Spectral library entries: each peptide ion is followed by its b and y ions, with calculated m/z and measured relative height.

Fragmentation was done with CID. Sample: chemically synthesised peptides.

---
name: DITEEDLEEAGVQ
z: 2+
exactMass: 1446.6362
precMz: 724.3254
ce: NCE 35
mass_to_charge: [229.12, 246.14, 303.17, 330.17, 374.20, 459.21, 503.25, 588.25, 632.29, 703.28, 745.37, 816.36, 860.40, 945.40, 989.44, 1074.45, 1118.48, 1145.48, 1202.51, 1219.53, 1301.57]
relInt: [5, 6, 9, 6, 15, 9, 52, 29, 50, 39, 17, 47, 39, 59, 15, 30, 14, 45, 18, 3, 100]
ann: ["b2", "y2", "y3", "b3", "y4", "b4", "y5", "b5", "y6", "b6", "y7", "b7", "y8", "b8", "y9", "b9", "y10", "b10", "b11", "y11", "b12"]

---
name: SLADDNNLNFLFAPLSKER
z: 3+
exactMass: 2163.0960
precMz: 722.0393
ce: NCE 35
mass_to_charge: [272.16, 304.16, 387.19, 502.21, 530.81, 604.35, 616.26, 632.37, 661.37, 729.43, 730.30, 774.93, 800.46, 831.95, 843.38, 889.47, 930.98, 946.98, 947.53, 957.43, 995.50, 1104.50, 1321.73]
relInt: [7, 3, 5, 4, 8, 2, 4, 3, 18, 2, 2, 21, 2, 14, 88, 18, 2, 48, 100, 1, 1, 10, 7]
ann: ["b3", "y2", "b4", "b5", "y9++", "y10++", "b6", "y5", "y11++", "y6", "b7", "y13++", "y7", "y14++", "b8", "y15++", "b17++", "y16++", "y8", "b9", "b18++", "b10", "y11"]

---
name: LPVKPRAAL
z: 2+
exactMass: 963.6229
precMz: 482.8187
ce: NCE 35
mass_to_charge: [211.14, 310.21, 328.22, 377.75, 381.75, 417.27, 426.28, 438.31, 527.33, 655.42, 754.49, 851.55]
relInt: [7, 5, 4, 3, 1, 10, 100, 5, 40, 23, 17, 3]
ann: ["b2", "b3", "y6++", "y7++", "b7++", "b8++", "y8++", "b4", "y5", "y6", "y7", "y8"]

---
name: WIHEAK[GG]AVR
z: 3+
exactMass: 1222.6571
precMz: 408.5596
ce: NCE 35
mass_to_charge: [173.12, 175.12, 274.19, 283.64, 294.18, 300.17, 319.16, 329.70, 345.22, 394.22, 437.23, 440.23, 462.75, 475.75, 519.30, 525.28, 566.27, 587.36, 637.31, 658.40, 787.44]
relInt: [1, 9, 17, 3, 8, 10, 2, 11, 56, 46, 5, 12, 94, 8, 100, 40, 5, 5, 9, 3, 4]
ann: ["y3++", "y1", "y2", "b4++", "y4++", "b2", "b5++", "y5++", "y3", "y6++", "b3", "b6++", "y7++", "b7++", "y8++", "b8++", "b4", "y4", "b5", "y5", "y6"]

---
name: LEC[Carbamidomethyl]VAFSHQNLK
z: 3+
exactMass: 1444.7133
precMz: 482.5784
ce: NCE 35
mass_to_charge: [243.13, 260.20, 403.16, 437.23, 472.75, 502.23, 522.29, 593.77, 602.30, 666.82, 726.39, 873.46, 944.49]
relInt: [10, 1, 3, 3, 13, 2, 10, 5, 100, 19, 1, 1, 1]
ann: ["b2", "y2", "b3", "y7++", "y8++", "b4", "y9++", "b10++", "y10++", "y11++", "y6", "y7", "y8"]